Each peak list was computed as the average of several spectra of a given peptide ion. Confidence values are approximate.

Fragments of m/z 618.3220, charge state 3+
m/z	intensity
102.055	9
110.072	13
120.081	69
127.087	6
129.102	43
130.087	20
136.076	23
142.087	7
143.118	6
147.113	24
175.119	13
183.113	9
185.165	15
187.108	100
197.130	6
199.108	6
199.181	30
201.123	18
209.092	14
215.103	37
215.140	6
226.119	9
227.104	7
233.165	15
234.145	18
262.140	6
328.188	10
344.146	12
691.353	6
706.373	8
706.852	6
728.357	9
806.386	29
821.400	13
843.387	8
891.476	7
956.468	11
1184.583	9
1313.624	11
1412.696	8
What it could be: {"DVLIVEDIIDSGNTLSK with a sodium ion in place of a proton (+21.982 Da); the site is not settled": "secure"}
Organism: Escherichia coli
Annotated peaks:
- Imm-E, 102.06
- y1-H2O, 129.10
- y1-NH3, 130.09
- y1, 147.11
- int LS-H2O, 183.11
- a2, 187.11
- int TL-H2O, 197.13
- int LS, 201.12
- b2, 215.10
- int TL, 215.14
- y2, 234.15
- b3, 328.19
- y7, 706.37
- y13++, 706.85
- b7, 806.39
- y8, 821.40
- y11, 1184.58
- y12, 1313.62
- y13, 1412.70

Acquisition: Sample source (organism): Escherichia coli. Tandem mass spectra were obtained by HCD.